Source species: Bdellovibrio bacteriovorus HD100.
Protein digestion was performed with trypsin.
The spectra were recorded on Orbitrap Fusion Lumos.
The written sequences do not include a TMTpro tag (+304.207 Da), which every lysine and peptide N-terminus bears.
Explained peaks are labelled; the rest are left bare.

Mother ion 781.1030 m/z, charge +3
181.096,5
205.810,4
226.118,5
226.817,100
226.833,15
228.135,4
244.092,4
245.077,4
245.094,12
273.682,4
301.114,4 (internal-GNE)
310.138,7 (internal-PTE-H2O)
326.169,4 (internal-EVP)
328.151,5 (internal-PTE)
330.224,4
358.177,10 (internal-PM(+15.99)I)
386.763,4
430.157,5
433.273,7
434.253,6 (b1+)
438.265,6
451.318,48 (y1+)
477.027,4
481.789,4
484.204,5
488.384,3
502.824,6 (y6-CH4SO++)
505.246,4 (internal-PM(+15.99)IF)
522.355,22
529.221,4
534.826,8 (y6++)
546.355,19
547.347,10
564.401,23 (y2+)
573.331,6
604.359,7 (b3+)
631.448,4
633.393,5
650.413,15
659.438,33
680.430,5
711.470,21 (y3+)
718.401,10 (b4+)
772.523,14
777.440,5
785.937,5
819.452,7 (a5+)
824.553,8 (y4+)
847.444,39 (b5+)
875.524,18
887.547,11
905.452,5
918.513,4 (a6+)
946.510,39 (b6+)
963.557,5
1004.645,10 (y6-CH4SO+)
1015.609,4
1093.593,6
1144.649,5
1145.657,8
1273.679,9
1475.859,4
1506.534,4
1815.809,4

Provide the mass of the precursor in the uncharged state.
First m/z − 1.00728, then × 3: 2340.287 Da.

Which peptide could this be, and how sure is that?
ELGNEVPTEPM(+15.99)IFLK, 99%

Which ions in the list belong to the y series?
y1, y2, y3, y4 and y6.